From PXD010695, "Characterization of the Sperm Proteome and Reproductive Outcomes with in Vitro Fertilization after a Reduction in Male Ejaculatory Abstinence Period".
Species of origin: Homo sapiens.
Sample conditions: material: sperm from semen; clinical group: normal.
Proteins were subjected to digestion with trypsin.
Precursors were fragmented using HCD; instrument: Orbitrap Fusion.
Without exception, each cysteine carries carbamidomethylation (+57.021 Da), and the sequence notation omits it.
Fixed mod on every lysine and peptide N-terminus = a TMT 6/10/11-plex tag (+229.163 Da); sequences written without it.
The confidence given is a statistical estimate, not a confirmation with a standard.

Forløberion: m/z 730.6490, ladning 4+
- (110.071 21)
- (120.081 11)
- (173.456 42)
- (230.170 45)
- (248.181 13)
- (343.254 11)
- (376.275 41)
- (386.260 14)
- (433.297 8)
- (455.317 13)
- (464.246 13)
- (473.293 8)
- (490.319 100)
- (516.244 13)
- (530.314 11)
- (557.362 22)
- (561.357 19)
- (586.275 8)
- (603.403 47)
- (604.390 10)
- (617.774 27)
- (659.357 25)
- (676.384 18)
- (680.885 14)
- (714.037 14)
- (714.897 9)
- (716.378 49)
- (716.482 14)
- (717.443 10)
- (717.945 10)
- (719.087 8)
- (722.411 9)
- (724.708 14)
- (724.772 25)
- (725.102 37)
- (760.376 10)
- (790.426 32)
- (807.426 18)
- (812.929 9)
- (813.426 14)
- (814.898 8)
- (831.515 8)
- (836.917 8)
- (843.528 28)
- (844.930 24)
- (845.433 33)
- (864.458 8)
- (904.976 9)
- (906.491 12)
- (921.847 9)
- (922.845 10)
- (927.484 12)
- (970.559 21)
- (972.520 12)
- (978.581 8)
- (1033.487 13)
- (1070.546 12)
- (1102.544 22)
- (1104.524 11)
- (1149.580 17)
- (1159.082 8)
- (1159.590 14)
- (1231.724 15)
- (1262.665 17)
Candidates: {"QATEGPCNM[+15.9949]PKPGVFDLINK": "confident"}
Modified residues: oxidation on M9
Calculated mass: 2918.5603 Da
Matched intensity: 46%
Backbone bonds with an ion: 12 of 19
Protein: Enoyl-CoA delta isomerase 2 (ECI2, O75521)
Protein positions: 71-90
Residues whose order the peaks leave open: Q1-T3, C7-M9, P10-K11, P12-V14
Fragment annotation:
- (110.071 21) n/a
- (120.081 11) immonium F
- (173.456 42) n/a
- (230.170 45) whole tag
- (248.181 13) n/a
- (343.254 11) n/a
- (376.275 41) y1
- (386.260 14) n/a
- (433.297 8) n/a
- (455.317 13) n/a
- (464.246 13) n/a
- (473.293 8) y2-NH3
- (490.319 100) y2
- (516.244 13) internal PGVFD
- (530.314 11) b3
- (557.362 22) n/a
- (561.357 19) n/a
- (586.275 8) n/a
- (603.403 47) y3
- (604.390 10) n/a
- (617.774 27) n/a
- (659.357 25) b4
- (676.384 18) n/a
- (680.885 14) n/a
- (714.037 14) n/a
- (714.897 9) n/a
- (716.378 49) b5
- (716.482 14) y4
- (717.443 10) n/a
- (717.945 10) n/a
- (719.087 8) n/a
- (722.411 9) n/a
- (724.708 14) n/a
- (724.772 25) n/a
- (725.102 37) n/a
- (760.376 10) n/a
- (790.426 32) n/a
- (807.426 18) n/a
- (812.929 9) n/a
- (813.426 14) b6
- (814.898 8) n/a
- (831.515 8) y5
- (836.917 8) n/a
- (843.528 28) y11(2+)
- (844.930 24) b11(2+)
- (845.433 33) b11(2+) isotope
- (864.458 8) n/a
- (904.976 9) n/a
- (906.491 12) n/a
- (921.847 9) n/a
- (922.845 10) n/a
- (927.484 12) n/a
- (970.559 21) n/a
- (972.520 12) n/a
- (978.581 8) y6
- (1033.487 13) n/a
- (1070.546 12) n/a
- (1102.544 22) b16(2+)
- (1104.524 11) n/a
- (1149.580 17) n/a
- (1159.082 8) b17(2+)
- (1159.590 14) b17(2+) isotope
- (1231.724 15) y9
- (1262.665 17) n/a